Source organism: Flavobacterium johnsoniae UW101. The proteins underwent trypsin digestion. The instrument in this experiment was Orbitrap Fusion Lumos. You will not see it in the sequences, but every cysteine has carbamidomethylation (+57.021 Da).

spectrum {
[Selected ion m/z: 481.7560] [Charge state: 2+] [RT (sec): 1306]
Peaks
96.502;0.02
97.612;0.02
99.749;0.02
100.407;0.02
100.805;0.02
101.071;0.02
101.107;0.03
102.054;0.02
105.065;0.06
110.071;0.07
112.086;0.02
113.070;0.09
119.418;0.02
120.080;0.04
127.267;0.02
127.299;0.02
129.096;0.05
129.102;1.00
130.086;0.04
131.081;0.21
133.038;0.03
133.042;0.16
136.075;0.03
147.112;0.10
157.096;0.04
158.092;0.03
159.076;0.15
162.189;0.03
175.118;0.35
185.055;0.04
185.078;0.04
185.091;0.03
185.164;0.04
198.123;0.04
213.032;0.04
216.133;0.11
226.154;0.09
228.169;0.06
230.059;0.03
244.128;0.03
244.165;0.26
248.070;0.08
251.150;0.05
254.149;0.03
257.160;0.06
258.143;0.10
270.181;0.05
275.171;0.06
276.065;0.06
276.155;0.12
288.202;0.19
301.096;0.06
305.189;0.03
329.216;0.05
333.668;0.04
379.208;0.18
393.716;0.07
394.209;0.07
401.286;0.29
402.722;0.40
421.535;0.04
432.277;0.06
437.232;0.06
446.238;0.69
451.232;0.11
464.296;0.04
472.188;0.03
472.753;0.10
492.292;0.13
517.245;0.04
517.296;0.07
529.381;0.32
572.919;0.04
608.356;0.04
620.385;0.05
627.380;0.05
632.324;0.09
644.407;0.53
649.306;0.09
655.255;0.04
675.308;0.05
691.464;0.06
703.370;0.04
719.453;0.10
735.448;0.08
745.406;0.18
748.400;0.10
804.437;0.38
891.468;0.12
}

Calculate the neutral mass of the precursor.
(m/z − 1.00728) × 2 = 961.497 Da.

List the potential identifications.
1) ASCDKLLR | secure, 99%

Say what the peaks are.
immonium K 101.11
immonium R-17 112.09
a2 131.08
immonium C(cam) 133.04
y1-17 158.09
b2 159.08
y1 175.12
int(SC-18) 230.06
int(DK) 244.13
int(SC) 248.07
int(CD) 276.07
y2 288.20
b3-18 301.10
y6-18^2+ 393.72
y6-17^2+ 394.21
y3 401.29
y6^2+ 402.72
y7-18^2+ 437.23
y7^2+ 446.24
precursor-18^2+ 472.75
int(CDKL) 517.25
y4 529.38
y5-17 627.38
y5 644.41
b6 675.31
y6 804.44
y7 891.47
Probably co-isolated: SKIDLEQK (2+, m/z 480.77): y1 147.11, b2 216.13, y2 275.17, b3 329.22, y4 517.30, y5 632.32, y6 745.41